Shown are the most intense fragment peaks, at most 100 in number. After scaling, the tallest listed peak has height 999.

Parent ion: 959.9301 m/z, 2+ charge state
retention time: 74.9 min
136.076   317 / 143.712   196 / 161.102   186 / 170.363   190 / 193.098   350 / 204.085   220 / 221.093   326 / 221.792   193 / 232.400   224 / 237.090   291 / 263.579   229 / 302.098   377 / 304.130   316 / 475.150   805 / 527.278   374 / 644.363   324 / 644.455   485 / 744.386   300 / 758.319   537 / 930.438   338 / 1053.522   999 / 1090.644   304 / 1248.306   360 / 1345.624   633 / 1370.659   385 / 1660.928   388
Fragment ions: y6 = 744.386 | y9 +PPD = 1053.522 | y11 +YE = 1345.624 | b4 = 475.150 | internal-EDG = 302.098 | Imm-Y = 136.076
Potential peptides: {"(ac)-MEDGVYEPPDLTPEER": "highly likely"}
Modifications: acetylation on the N-terminus; Precursor error: +8.0 ppm; Share of listed intensity explained: 36%; Bonds covered: 4 of 15; Protein: Cytohesin-2 (Cyth2, P63034); Protein's organism: Mus musculus; Precursor neutral mass: 1917.846 Da; Order taken from the database: M1-G4, Y6-E7, P8-D10, L11-R16

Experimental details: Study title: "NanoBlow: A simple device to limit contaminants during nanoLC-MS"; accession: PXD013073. The sample material stems from Mus musculus. Conditions of this sample: material: brain tryptic digest; dose: 100 ng peptide injected. Digested with trypsin. Instrument used: Q Exactive. Fragmentation used: HCD.